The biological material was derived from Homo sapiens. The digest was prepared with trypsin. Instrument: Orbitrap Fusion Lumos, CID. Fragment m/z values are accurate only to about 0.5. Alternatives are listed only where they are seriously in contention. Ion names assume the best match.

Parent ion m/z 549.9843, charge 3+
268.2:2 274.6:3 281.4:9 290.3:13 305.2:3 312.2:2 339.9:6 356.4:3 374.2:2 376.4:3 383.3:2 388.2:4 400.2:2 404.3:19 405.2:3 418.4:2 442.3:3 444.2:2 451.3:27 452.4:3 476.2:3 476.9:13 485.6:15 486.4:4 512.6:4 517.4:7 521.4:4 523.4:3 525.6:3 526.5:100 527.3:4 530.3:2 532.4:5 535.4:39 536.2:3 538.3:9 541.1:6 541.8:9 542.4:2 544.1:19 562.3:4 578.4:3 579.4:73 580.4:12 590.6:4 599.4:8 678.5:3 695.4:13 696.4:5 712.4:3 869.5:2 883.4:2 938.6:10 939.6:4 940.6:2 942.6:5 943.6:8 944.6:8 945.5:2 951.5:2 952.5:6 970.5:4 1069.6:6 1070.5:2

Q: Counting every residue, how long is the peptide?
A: The peptide is 9 residues long.

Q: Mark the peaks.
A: 451.3 y1 +K[TMTpro]; 579.4 y2 +Q; 290.3 y2++; 678.5 y3 +V; 383.3 y4++ +S; 712.4 b3 +[TMTpro]-YMI; 883.4 b5 +GN; 442.3 b5++; 970.5 b6 +S; 485.6 b6++; 1069.6 b7 +V; 535.4 b7++; 952.5 b6-H2O; 476.9 b6-H2O++; 526.5 b7-H2O++; 599.4 b2 or b8++; 544.1 parent-H2O+++; 452.4 y1 iso1; 580.4 y2 iso1; 1070.5 b7 iso1

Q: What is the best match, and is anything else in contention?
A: [TMTpro]-YMIGNSVQK[TMTpro] - 0.99

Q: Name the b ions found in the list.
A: b3, b5, b6 and b7.